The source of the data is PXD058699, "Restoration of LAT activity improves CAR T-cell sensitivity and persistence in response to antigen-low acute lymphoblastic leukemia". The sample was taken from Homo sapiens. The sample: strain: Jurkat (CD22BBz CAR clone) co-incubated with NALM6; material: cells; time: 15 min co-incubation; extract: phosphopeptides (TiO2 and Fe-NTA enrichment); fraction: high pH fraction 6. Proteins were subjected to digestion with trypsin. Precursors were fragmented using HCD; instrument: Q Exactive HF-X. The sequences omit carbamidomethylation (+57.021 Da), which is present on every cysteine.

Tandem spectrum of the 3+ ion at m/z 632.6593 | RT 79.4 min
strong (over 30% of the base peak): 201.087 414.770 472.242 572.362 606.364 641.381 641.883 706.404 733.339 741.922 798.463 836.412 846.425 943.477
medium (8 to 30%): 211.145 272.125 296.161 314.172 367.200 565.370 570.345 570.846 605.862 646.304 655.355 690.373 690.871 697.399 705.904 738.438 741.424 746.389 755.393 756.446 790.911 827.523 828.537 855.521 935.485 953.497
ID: R[Label:13C(6)]VQS[Phospho]LPSVPLSCAAYR[Label:13C(6)]
Confidence in the match: fairly confident
Chemical formula: C66[13C]12H131N24O26PS; Calculated monoisotopic mass: 1894.9527 Da; Error: +1.8 ppm; Matched intensity: 32%; Bonds covered: 4 of 15; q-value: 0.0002; Species: Homo sapiens; Measured neutral mass: 1894.956 Da; Residues the ladder does not order: R1-V8, C12-R16
Annotated peaks:
646.30	y5
733.34	y6
846.43	y7
943.48	y8
472.24	y8^2
953.50	b8
572.36	b5-H3PO4
756.45	b7-H3PO4
836.41	b7-H2O
855.52	b8-H3PO4
935.49	b8-H2O